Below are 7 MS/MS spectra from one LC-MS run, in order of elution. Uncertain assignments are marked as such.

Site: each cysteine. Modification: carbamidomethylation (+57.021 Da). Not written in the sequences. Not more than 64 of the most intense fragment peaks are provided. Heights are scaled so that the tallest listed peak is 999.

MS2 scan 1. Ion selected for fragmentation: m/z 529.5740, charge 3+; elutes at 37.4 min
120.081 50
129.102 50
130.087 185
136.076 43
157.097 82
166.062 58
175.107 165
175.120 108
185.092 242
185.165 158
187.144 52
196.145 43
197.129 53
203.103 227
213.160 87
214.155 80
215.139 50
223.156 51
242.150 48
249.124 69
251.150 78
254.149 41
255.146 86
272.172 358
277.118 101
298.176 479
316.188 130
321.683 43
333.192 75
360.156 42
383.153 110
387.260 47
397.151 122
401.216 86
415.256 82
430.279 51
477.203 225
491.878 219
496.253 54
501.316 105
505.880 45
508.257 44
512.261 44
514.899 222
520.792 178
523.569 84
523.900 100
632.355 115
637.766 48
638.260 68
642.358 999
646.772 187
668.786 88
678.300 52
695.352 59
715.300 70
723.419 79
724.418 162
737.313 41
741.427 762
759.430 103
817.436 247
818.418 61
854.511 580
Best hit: IHNFNEVAQGYTR and a calcium ion in place of two protons (+37.947 Da), position not fixed by the fragments [low]
Precursor neutral mass: 1585.700 Da
Explained peaks: 175.120 is y1+, 496.253 is y4+, 695.352 is y6+, 668.786 is y11++, 737.313 is y12++, 491.878 is y12+++, 251.150 is b2+, 512.261 is b4+, 397.151 is b6++, 223.156 is a2+, 523.569 is p-H2O+++, 523.900 is p-NH3+++, 120.081 is imm(F), 136.076 is imm(Y)

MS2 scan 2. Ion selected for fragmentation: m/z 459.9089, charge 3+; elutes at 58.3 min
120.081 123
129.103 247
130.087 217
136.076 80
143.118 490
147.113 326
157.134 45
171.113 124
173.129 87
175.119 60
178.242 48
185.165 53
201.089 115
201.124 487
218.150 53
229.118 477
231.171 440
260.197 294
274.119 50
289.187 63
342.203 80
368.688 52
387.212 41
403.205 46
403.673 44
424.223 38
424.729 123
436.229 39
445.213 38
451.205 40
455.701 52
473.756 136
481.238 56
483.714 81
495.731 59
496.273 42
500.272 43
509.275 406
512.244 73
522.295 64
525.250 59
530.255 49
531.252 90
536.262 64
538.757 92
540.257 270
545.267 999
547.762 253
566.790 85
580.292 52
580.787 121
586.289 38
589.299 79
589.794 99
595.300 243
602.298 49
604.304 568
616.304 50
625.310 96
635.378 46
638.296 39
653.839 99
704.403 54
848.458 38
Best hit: AVLAIGGGSPIDAAK with a potassium ion in place of a proton (+37.956 Da) (unlocalised) [high]
Precursor neutral mass: 1376.705 Da
Explained peaks: 147.113 is y1+, 218.150 is y2+, 289.187 is y3+, 455.701 is y10++, 512.244 is y11++, 547.762 is y12++, 604.304 is y13++, 403.205 is y13+++, 653.839 is y14++, 436.229 is y14+++, 171.113 is b2+, 129.103 is y1-H2O+, 130.087 is y1-NH3+, 201.124 is y2-NH3+, 538.757 is y12-H2O++, 595.300 is y13-H2O++, 143.118 is a2+

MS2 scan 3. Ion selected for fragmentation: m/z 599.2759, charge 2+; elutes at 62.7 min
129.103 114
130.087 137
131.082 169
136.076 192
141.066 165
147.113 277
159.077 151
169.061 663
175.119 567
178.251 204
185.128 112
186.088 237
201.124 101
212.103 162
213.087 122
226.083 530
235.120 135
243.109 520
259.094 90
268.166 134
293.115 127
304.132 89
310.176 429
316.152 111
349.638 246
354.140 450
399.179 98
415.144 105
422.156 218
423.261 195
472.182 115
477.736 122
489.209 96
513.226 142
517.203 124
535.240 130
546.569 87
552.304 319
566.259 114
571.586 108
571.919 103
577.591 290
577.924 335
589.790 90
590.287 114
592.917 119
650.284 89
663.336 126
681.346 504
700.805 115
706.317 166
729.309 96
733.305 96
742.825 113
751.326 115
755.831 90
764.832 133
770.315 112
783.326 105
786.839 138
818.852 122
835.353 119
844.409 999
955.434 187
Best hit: unassigned
Precursor neutral mass: 1196.537 Da

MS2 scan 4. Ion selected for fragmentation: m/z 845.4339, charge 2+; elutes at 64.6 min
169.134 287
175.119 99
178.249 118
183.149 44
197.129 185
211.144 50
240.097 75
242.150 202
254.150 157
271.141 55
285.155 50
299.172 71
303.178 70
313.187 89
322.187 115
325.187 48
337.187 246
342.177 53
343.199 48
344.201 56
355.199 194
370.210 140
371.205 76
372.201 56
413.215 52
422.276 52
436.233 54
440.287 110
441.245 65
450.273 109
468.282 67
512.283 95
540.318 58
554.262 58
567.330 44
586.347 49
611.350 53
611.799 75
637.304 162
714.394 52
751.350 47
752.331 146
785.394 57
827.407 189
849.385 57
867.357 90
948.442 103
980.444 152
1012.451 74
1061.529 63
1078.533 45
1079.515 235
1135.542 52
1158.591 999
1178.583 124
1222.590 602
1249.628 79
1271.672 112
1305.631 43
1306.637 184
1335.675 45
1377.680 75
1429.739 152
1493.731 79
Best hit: AAVAAGAVVIDN(+0.98)SNNFR [high]
Cleavages seen: 13 of 16
Precursor neutral mass: 1688.853 Da
Residues the ladder does not order: A1-V3, S13-N14
Explained peaks: 175.119 is y1+, 322.187 is y2+, 436.233 is y3+, 637.304 is y5+, 752.331 is y6+, 867.357 is y7+, 980.444 is y8+, 1079.515 is y9+, 1178.583 is y10+, 1306.637 is y12+, 1377.680 is y13+, 242.150 is b3+, 313.187 is b4+, 441.245 is b6+, 512.283 is b7+, 611.350 is b8+, 271.141 is internal AAGA, 299.172 is internal VAAG

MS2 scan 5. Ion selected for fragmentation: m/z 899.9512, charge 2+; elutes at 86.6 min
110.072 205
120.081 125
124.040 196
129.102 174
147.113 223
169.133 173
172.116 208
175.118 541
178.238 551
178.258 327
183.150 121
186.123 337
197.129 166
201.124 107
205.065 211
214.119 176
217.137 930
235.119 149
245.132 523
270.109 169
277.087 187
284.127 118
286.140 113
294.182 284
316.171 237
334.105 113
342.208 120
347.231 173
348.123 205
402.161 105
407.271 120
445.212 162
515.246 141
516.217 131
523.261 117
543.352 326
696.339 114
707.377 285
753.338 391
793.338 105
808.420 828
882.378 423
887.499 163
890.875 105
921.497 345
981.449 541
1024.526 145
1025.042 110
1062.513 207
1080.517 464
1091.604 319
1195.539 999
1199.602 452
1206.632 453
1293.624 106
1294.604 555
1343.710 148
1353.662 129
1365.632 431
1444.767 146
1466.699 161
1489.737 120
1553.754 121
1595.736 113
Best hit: MIAEM(+15.99)N(+0.98)GLITGNEIFK at M+1 [high]
Cleavages seen: 11 of 15
Precursor neutral mass: 1797.888 Da (M+1 peak)
Residues the ladder does not order: M1-I2, G7-L8, G11-E13
Explained peaks: 147.113 is y1+, 294.182 is y2+, 407.271 is y3+, 707.377 is y6+, 808.420 is y7+, 921.497 is y8+, 1091.604 is y10+, 1206.632 is y11+, 1353.662 is y12+, 1553.754 is y14+, 245.132 is b2+, 316.171 is b3+, 445.212 is b4+, 129.102 is y1-H2O+, 217.137 is a2+, 286.140 is internal N(+0.98)GL, 348.123 is internal AEM(+15.99), 402.161 is internal TGNE, 120.081 is imm(F)

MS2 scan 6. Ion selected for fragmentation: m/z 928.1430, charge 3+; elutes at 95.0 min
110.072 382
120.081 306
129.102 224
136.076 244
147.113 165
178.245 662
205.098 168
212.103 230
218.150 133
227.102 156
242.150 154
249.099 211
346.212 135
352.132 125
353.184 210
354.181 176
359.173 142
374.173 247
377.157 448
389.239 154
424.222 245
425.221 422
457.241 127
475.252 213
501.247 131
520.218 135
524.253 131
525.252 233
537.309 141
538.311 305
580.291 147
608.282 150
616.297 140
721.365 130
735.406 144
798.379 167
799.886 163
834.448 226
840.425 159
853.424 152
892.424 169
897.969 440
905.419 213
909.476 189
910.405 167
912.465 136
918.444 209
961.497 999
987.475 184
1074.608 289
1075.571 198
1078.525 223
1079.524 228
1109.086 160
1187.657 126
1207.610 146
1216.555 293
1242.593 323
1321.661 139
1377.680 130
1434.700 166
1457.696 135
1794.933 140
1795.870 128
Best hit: FGM(+15.99)NVTLAHPPEFHLLPEFIEQAK at M+1 [very high]
Cleavages seen: 12 of 23
Precursor neutral mass: 2781.407 Da (M+1 peak)
Residues the ladder does not order: F1-G2, N4-V5, T6-H9, P10-F13, P17-E18, F19-I20
Explained peaks: 147.113 is y1+, 218.150 is y2+, 346.212 is y3+, 475.252 is y4+, 735.406 is y6+, 961.497 is y8+, 1187.657 is y10+, 1794.933 is y15+, 897.969 is y15++, 1109.086 is y19++, 205.098 is b2+, 352.132 is b3+, 987.475 is b9+, 1457.696 is b13+, 129.102 is y1-H2O+, 457.241 is y4-H2O+, 424.222 is y7-NH3++, 501.247 is b5-CH4SO+, 374.173 is internal PEF, 608.282 is internal PPEFH, 616.297 is internal PEFIE, 721.365 is internal PPEFHL, 110.072 is imm(H), 120.081 is imm(F)

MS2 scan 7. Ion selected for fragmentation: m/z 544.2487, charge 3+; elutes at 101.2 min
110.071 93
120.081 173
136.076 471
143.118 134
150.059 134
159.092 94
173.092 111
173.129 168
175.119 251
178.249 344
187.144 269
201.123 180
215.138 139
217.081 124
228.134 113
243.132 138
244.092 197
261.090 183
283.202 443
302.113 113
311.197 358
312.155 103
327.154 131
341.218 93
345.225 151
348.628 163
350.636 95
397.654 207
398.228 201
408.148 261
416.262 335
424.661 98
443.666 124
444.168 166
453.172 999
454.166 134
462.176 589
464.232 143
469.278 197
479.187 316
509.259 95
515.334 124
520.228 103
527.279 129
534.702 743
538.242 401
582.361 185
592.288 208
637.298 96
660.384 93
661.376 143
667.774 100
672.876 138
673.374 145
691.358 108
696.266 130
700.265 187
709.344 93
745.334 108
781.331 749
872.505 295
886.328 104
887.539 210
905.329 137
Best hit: ESINVDMIVQSAMR, carrying a potassium ion in place of a proton (+37.956 Da) at an undetermined site [low]
Precursor neutral mass: 1629.724 Da
Explained peaks: 175.119 is y1+, 464.232 is y4+, 592.288 is y5+, 691.358 is y6+, 217.081 is b2+, 696.266 is b6+, 312.155 is b3-H2O+, 538.242 is p-H2O+++

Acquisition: Species: Moorella thermoacetica ATCC 39073. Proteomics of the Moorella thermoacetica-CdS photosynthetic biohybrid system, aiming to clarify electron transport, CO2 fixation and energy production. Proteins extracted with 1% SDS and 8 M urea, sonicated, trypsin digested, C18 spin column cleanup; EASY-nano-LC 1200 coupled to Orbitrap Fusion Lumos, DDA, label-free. Conditions of this sample: strain: ATCC 39073. The peptides result from digestion with trypsin. Instrument: Orbitrap Fusion Lumos; fragmentation: HCD.